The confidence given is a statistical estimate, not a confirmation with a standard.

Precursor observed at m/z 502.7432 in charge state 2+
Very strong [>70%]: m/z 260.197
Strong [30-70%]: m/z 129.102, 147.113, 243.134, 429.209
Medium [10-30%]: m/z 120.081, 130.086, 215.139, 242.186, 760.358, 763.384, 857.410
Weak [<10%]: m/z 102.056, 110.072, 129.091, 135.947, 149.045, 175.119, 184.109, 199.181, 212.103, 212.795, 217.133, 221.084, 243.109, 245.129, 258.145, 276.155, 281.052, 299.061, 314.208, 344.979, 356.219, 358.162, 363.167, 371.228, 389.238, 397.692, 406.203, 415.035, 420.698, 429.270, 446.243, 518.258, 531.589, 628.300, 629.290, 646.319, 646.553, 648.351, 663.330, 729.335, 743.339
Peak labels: 147.113 -> y1 +K, 276.155 -> y2 +T(+27.99), 518.258 -> y4 +NQ, 646.319 -> y5 +Q, 760.358 -> y6 +N, 857.410 -> y7 +P, 429.209 -> y7 2+, 245.129 -> b2 +FP, 729.335 -> b6, 129.102 -> y1-H2O, 130.086 -> y1-NH3, 258.145 -> y2-H2O, 628.300 -> y5-H2O, 629.290 -> y5-NH3, 743.339 -> y6-NH3, 420.698 -> y7-NH3 2+, 217.133 -> a2, 120.081 -> imm(F)
Possible sequences:
  FPNQNQT(+27.99)K | high, 90%
Modified residues: formylation on T7 | Formula: C43H65N13O15 | Precursor error: -0.5 ppm | Bond coverage: 6 of 7

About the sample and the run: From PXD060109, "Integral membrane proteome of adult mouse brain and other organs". Species: Mus musculus. Sample conditions: genotype: wild type; material: heart; extract: integral membrane fraction (carbonate-extracted); time: adult. Digestion enzyme: trypsin.